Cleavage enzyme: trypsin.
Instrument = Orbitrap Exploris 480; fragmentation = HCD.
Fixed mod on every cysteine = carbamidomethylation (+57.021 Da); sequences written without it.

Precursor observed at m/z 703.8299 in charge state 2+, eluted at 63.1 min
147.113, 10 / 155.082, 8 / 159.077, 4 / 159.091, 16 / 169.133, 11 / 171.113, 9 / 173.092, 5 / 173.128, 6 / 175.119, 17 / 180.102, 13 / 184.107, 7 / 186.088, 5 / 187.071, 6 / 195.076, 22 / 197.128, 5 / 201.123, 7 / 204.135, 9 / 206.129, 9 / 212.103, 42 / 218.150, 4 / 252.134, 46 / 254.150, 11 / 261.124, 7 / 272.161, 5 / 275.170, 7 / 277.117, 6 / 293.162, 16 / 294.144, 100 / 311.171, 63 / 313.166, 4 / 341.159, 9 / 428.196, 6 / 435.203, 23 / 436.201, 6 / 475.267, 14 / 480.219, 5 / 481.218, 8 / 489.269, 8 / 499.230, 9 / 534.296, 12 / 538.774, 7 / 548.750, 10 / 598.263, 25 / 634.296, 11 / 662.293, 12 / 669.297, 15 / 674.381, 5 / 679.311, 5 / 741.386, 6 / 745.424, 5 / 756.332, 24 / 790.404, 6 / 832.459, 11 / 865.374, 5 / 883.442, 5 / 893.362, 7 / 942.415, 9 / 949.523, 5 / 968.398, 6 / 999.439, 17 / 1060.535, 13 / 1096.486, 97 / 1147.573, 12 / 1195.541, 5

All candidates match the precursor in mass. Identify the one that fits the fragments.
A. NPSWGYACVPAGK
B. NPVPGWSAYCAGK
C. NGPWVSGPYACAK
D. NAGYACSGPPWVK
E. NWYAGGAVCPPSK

B
Matching the b and y ions to the spectrum gives 5 for A, 14 for B, 2 for C, 2 for D and 1 for E.

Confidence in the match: 0.99
Peaks accounted for: 147.113 y1+, 155.082 int(PG), 159.077 int(SA), 159.091 immonium W, 169.133 int(PV-CO), 184.107 a2+, 195.076 b2-NH3+, 197.128 int(PV), 204.135 y2+, 212.103 b2+, 254.150 int(VPG), 275.170 y3+, 293.162 b3-H2O+, 294.144 b3-NH3+, 311.171 b3+, 341.159 int(PGW), 428.196 int(PGWS), 435.203 y4+, 499.230 int(PGWSA), 548.750 y10++, 598.263 y5+, 634.296 b6-NH3+, 662.293 int(PGWSAY), 669.297 y6+, 756.332 y7+, 942.415 y8+, 999.439 y9+, 1096.486 y10+, 1195.541 y11+